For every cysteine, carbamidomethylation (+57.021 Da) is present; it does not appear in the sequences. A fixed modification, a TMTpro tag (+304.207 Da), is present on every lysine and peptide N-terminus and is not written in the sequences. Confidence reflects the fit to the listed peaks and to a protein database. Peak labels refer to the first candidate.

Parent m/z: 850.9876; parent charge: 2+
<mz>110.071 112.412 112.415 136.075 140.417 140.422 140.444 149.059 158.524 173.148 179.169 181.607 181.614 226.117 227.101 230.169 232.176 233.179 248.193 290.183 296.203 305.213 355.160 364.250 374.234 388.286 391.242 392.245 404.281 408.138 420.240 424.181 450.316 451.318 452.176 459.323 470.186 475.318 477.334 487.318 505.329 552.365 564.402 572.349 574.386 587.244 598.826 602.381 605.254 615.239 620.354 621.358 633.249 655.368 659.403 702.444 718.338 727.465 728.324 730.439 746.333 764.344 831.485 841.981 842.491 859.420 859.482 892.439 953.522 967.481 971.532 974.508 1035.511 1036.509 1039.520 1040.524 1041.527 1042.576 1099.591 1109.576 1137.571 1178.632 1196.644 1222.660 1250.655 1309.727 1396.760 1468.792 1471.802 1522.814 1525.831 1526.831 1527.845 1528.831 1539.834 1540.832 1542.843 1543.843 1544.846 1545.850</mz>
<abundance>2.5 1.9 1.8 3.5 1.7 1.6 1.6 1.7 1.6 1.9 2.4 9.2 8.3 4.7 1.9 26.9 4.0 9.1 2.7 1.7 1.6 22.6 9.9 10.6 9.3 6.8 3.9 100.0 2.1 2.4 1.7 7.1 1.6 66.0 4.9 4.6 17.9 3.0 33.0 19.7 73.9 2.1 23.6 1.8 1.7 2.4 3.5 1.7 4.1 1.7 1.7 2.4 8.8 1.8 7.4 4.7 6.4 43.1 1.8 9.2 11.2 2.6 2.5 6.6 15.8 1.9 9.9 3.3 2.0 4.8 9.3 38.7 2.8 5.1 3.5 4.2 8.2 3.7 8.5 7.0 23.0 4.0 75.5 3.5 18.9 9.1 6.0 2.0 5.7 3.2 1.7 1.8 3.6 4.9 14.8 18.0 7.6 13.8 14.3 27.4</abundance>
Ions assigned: 451.32 y1 +K; 564.40 y2 +I; 727.47 y3 +Y; 842.49 y4 +D; 971.53 y5 +E; 1042.58 y6 +A; 1099.59 y7 +G; 1196.64 y8 +P; 598.83 y8^2+; 1309.73 y9 +L; 655.37 y9^2+; 392.25 b1 +S; 505.33 b2 +L; 602.38 b3 +P; 659.40 b4 +G; 730.44 b5 +A; 859.48 b6 +E; 974.51 b7 +D; 1137.57 b8 +Y; 1250.66 b9 +I; 953.52 y5-18; 1178.63 y8-18; 487.32 b2-18; 364.25 a1; 477.33 a2; 574.39 a3; 702.44 a5; 831.49 a6; 1109.58 a8; 1222.66 a9; 841.98 p-18^2+; 226.12 internal PGA; 355.16 internal PGAE; 408.14 internal EDY; 470.19 internal PGAED; 633.25 internal PGAEDY; 136.08 immonium Y; 305.21 intact tag
Proposed peptides: {"SLPGAEDYIK": "confident"}
Calculated monoisotopic mass: 1699.9642 Da | Backbone bonds with an ion: 9 of 9 | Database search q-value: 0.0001 | Species: Homo sapiens

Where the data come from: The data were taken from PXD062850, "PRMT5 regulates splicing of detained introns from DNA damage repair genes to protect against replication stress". In terms of species, the sample is from Homo sapiens. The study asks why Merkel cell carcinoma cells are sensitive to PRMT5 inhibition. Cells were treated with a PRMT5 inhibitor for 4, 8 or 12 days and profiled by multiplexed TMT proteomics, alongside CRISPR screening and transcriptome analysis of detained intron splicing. The sample: material: Merkel cell carcinoma cells. The digesting enzyme was trypsin. MS instrument: Orbitrap Eclipse | fragmentation: HCD.